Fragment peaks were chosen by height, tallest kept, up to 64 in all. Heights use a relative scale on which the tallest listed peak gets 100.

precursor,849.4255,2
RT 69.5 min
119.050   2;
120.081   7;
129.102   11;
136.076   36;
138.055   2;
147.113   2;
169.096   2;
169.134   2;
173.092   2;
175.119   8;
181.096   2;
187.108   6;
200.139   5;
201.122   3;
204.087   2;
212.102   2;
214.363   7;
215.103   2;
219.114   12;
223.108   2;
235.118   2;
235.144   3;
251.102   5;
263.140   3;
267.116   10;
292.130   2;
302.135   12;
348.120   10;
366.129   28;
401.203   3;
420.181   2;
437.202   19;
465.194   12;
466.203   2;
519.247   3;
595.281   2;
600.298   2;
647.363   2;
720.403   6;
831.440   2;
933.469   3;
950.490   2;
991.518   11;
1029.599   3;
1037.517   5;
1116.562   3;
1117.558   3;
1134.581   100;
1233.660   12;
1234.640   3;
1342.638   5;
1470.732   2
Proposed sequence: YSDVVPSTEGEVIFR (prob. 0.99)
PTMs: none | Elemental formula: C76H116N18O26 | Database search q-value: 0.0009 | From protein: Laminin subunit beta-1 (DPMN_004230, A0A9D4RVI1) | Species: Dreissena polymorpha | Neutral mass: 1696.836 Da
Assigned peaks:
175.119: y1+
720.403: y6+
950.490: y8+
1037.517: y9+
1134.581: y10+
1233.660: y11+
251.102: b2+
366.129: b3+
465.194: b4+
831.440: y7-H2O+
933.469: y8-NH3+
1116.562: y10-H2O+
1117.558: y10-NH3+
348.120: b3-H2O+
223.108: a2+
437.202: a4+
187.108: internal DV-CO
215.103: internal DV
302.135: internal SDV
401.203: internal SDVV
120.081: Imm-F
136.076: Imm-Y

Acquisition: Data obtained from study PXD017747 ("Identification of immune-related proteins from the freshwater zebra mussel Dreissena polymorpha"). Species: Dreissena polymorpha. Proteolysis was carried out with trypsin. Spectra were acquired on Q Exactive HF.